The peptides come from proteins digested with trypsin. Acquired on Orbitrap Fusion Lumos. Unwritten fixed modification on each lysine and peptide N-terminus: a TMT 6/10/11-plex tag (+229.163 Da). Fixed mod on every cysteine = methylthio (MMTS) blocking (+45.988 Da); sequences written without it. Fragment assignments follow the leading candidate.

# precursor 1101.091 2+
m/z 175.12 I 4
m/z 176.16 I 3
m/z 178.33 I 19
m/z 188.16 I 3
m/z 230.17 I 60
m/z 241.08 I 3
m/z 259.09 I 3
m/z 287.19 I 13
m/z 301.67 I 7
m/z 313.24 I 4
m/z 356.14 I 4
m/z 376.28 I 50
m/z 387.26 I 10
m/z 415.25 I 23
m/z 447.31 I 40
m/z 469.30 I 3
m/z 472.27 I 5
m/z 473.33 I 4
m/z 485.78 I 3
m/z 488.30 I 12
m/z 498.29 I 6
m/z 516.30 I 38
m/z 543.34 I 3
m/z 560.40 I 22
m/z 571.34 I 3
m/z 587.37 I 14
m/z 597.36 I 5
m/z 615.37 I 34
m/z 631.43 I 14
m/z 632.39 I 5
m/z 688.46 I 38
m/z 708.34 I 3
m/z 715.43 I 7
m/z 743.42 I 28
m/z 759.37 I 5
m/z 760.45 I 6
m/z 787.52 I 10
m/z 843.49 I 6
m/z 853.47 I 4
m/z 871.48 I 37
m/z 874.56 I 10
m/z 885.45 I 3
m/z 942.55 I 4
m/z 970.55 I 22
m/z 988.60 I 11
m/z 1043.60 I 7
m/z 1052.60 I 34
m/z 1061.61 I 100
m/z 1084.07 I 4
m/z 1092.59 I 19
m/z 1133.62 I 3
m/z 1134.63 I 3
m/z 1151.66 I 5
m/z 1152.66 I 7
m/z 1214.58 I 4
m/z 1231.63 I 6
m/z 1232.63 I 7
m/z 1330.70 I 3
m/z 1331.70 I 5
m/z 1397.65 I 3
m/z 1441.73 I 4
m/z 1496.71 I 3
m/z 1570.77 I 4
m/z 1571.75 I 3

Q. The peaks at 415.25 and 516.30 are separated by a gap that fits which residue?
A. It works out to 101.05, which fits threonine (T) (residue mass 101.05).

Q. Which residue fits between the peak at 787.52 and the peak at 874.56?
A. The gap amounts to 87.04; the matching residue is serine (S) at residue mass 87.03.

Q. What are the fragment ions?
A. 376.28 y1, 447.31 y2, 560.40 y3, 631.43 y4, 688.46 y5, 787.52 y6, 874.56 y7, 988.60 y8, 1231.63 y9, 1330.70 y10, 287.19 b1, 415.25 b2, 516.30 b3, 615.37 b4, 743.42 b5, 871.48 b6, 970.55 b7, 1441.73 y11-NH3, 885.45 y14-NH3++, 498.29 b3-H2O, 597.36 b4-H2O, 853.47 b6-H2O, 1496.71 b11-NH3, 387.26 a2, 488.30 a3, 587.37 a4, 715.43 a5, 843.49 a6, 942.55 a7, 1092.59 p-NH3++, 230.17 intact tag, 1232.63 y9 iso1

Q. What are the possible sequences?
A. {"GQTVQQVY[+79.9663]NSVGALAK": "99%"}

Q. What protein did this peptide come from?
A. Myosin-4 (Myh4, Q5SX39), residues 417 to 432; it is shared, with other genes numbering 1.